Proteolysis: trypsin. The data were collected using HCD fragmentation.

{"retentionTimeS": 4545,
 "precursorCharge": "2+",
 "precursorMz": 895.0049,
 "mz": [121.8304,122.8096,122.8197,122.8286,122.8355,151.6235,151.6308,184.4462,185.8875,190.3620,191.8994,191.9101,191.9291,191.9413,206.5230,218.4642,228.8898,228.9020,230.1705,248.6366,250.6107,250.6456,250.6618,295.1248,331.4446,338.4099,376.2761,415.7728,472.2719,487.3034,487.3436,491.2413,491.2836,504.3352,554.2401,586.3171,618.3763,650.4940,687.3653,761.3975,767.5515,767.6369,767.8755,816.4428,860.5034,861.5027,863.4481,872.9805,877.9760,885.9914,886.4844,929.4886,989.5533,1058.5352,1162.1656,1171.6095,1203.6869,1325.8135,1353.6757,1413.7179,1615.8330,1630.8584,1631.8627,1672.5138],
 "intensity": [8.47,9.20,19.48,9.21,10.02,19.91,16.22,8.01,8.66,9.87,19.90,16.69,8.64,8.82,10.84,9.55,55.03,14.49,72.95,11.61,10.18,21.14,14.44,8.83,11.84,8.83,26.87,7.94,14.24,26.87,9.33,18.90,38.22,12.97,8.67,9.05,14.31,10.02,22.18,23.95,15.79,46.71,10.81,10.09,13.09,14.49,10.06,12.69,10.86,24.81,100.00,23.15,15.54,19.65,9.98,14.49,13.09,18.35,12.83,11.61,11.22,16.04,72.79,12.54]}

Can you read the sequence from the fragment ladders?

Given a precursor m/z of 895.0049 and a charge of 2+, the neutral mass equals 1787.995 Da.

y ions: C-terminus first, starting mass water plus a proton (19.018):
y1 376.2761: +357.2583 = K(+229.16)
y2 504.3352: +128.0591 = Q
y3 618.3763: +114.0411 = N
y5 860.5034: +242.1271 = perhaps E + L/I (order unknown)
y6 989.5533: +129.0499 = E
y8 1203.6869: +214.1336 = perhaps L/I + T (order unknown)
Subtract the last y ion from the whole peptide (MH+): 585.32 = a gap, not read here

Series: b; read from: N-terminus; start: a proton (1.007):
b2 472.2719: +471.2646 = perhaps N + Q, after taking off the terminal +229.16 (order unknown)
b3 586.3171: +114.0452 = N
b4 687.3653: +101.0482 = T
b6 929.4886: +242.1233 = perhaps E + L/I (order unknown)
b7 1058.5352: +129.0466 = E
b8 1171.6095: +113.0743 = L/I
b10 1413.7179: +242.1084 = perhaps E + L/I, or N + Q (order unknown)
Final b -> MH+ less water: 357.27 = K(+229.16)

Between the cleavages of b 687.3653 and y 989.5533, by the precursor mass: 113.09 = L/I

Sequence with mass gaps: <471.2646>NTLEELNQK(tmt). Mass does not tell L from I, so L stands for either.

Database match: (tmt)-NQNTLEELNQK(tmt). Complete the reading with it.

The gap of 471.2646 is (tmt)-NQ, calculated 471.264.
Peptide mass: 1787.978 Da (calculated).

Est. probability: 90%
Fragment annotation: cleaved tag 230.1705, y1 376.2761, b2 472.2719, y2-NH3 487.3034, y2 504.3352, b3 586.3171, y3 618.3763, b4 687.3653, y5 860.5034, parent-H2O++ 885.9914, parent-NH3++ 886.4844, b6 929.4886, y6 989.5533, b7 1058.5352, b8 1171.6095, y8 1203.6869, b10 1413.7179